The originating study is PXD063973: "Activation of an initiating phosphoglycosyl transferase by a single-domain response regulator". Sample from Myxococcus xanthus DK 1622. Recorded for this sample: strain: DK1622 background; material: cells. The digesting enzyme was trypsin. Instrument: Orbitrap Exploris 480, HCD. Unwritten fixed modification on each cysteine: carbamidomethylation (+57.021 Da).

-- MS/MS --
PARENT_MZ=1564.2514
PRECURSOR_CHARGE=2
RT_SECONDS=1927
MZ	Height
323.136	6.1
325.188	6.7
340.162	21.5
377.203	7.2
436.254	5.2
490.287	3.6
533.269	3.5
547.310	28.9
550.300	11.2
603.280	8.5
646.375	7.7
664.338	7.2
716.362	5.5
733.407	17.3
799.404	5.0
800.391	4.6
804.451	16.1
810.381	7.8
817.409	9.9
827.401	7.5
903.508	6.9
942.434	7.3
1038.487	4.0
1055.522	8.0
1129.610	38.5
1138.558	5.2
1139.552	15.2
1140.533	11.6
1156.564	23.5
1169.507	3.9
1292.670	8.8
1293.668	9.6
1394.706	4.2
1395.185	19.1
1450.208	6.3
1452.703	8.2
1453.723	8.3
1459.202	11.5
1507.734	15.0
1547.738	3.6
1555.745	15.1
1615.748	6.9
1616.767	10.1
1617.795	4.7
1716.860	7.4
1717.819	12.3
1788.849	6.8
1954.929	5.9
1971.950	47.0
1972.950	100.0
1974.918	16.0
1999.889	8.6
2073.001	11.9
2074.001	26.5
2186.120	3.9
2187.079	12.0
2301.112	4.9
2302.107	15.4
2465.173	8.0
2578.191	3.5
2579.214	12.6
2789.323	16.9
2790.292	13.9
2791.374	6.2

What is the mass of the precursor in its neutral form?
3126.488 Da. Working: subtract the proton mass 1.00728 from the m/z, then multiply by 2.

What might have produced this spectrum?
{"NPQPINYDLTPSATYCYPEVASVGLTEK": "99%"}

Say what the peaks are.
1972.95 (y18 iso1), 1971.95 (y18), 1129.61 (y11), 547.31 (y5), 2074.00 (y19 iso1), 1156.56 (b10), 340.16 (b3), 733.41 (y7), 804.45 (y8), 1139.55 (b10-17), 1555.75 (precursor-17^2), 2073.00 (y19), 550.30 (b5), 1293.67 (y12 iso1), 1292.67 (y12), 603.28 (internal-PINYD), 1452.70 (y13), 1055.52 (b9), 810.38 (b7-17), 646.38 (y6), 827.40 (b7), 942.43 (b8), 377.20 (y3), 664.34 (b6), 1615.75 (y14), 903.51 (y9), 325.19 (internal-PIN), 1450.21 (y26-17^2), 323.14 (b3-17), 1954.93 (y18-17), 716.36 (internal-PINYDL), 436.25 (internal-PQPI), 1138.56 (b10-18), 799.40 (a7), 2301.11 (y21), 1038.49 (b9-17), 490.29 (y4), 2578.19 (y23), 533.27 (b5-17)

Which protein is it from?
Dihydrolipoyl dehydrogenase (lpdA, Q1D4M9), residues 337 to 364.

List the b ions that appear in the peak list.
b3, b5, b6, b7, b8, b9 and b10.

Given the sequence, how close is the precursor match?
Taking 1564.2501 as the calculated m/z, the error equals +0.9 ppm.